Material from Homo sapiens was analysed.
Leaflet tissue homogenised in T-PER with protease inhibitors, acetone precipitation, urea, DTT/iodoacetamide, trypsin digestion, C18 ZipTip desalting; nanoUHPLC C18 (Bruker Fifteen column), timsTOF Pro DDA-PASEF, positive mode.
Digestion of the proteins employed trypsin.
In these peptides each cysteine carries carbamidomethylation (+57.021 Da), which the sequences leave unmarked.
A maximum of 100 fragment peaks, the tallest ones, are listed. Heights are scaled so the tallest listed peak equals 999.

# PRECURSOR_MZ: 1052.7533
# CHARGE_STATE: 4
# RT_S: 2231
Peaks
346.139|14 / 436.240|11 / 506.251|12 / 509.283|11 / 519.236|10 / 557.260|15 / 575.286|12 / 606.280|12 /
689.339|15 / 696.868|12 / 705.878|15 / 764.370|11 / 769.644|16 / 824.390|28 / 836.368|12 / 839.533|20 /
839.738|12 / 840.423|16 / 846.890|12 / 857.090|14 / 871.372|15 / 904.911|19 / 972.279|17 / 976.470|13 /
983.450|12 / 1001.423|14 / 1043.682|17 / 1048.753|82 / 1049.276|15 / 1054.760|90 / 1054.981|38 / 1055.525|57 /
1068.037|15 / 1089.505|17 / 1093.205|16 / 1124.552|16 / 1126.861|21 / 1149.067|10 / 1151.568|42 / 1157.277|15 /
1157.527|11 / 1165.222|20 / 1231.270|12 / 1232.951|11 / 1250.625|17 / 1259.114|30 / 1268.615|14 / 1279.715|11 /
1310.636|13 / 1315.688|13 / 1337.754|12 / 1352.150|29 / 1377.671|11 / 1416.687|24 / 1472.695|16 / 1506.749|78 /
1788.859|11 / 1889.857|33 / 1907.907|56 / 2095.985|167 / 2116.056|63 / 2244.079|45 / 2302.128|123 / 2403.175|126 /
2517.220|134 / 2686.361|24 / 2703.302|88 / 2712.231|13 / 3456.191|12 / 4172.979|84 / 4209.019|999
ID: YFAHSILTVSEEEWNTGQTYTCVVAHEALPNRVTER - probable
PTMs: only the fixed ones
Monoisotopic mass: 4207.0069 Da
Share of listed intensity explained: 9%
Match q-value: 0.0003
Protein: Immunoglobulin mu heavy chain (P0DOX6)
Species: Homo sapiens
Residues whose order the peaks leave open: Y1-H4, S5-E12, E13-W14, N15-T16, T19-V24, A25-L29, P30-V33, T34-R36
Identified fragments: y7++ 436.240, b4+ 519.236, b12++ 689.339, y12++ 696.868, b14++ 846.890, b33+++ 1268.615, b12+ 1377.671, b16-H2O+ 1889.857, b16+ 1907.907, y18+ 2116.056, y19+ 2244.079